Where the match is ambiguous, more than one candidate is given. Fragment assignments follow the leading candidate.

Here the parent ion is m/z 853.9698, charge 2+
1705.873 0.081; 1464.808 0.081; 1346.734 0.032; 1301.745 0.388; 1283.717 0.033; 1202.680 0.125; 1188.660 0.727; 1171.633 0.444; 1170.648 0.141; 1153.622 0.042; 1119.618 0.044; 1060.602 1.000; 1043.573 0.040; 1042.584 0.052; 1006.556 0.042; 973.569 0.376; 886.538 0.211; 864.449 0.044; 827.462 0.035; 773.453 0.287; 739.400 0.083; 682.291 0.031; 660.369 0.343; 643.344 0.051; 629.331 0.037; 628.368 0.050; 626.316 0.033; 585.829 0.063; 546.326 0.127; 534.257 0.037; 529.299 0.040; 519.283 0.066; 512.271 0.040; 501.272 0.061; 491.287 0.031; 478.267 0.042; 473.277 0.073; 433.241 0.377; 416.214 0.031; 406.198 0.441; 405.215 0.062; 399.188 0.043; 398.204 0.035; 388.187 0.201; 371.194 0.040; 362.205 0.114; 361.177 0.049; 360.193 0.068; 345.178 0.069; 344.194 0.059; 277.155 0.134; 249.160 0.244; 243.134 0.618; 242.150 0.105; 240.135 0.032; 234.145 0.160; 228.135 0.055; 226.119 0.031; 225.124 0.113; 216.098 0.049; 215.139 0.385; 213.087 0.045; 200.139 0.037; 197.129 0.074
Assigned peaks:
ion	m/z
internal-LN-CO	200.14
a2	215.14
internal-QS	216.10
b2-H2O	225.12
internal-LN	228.14
y2	234.15
internal-IQ	242.15
b2	243.13
internal-LY-CO	249.16
internal-LY	277.16
y3-H2O	344.19
y3-NH3	345.18
y3	362.21
b3-H2O	388.19
internal-YIQ	405.22
b3	406.20
y4-NH3	416.21
y4	433.24
a4	491.29
b4-H2O	501.27
b4	519.28
y5-NH3	529.30
y5	546.33
y11-H2O^2	585.83
b5-H2O	629.33
y6-NH3	643.34
y6	660.37
y7	773.45
y8	886.54
y9	973.57
y10-H2O	1042.58
y10-NH3	1043.57
y10	1060.60
y11-H2O	1170.65
y11-NH3	1171.63
y11	1188.66
y12	1301.75
y13	1464.81
ID: ELYIQSSLLNIAQSK - 99%
Modified residues: none
Elemental formula: C76H127N19O25
Calculated mass: 1705.9251 Da
Precursor mass error: -0.0 ppm
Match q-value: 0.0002
Protein match: Intermembrane lipid transfer protein VPS13 (VPS13, Q07878)
Location: 2221-2235
Taxon: Saccharomyces cerevisiae
Measured neutral mass: 1705.925 Da
Order not fixed by the main ion series: E1-L2, S14-K15

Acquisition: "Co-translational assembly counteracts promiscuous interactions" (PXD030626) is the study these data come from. The sample material stems from Saccharomyces cerevisiae. Sample details: material: affinity pull-down eluate. Digestion of the proteins employed trypsin. Mass spectrometer used: Orbitrap Fusion Lumos. Where isotope peaks gave a fragment's charge, it was converted to its singly charged m/z.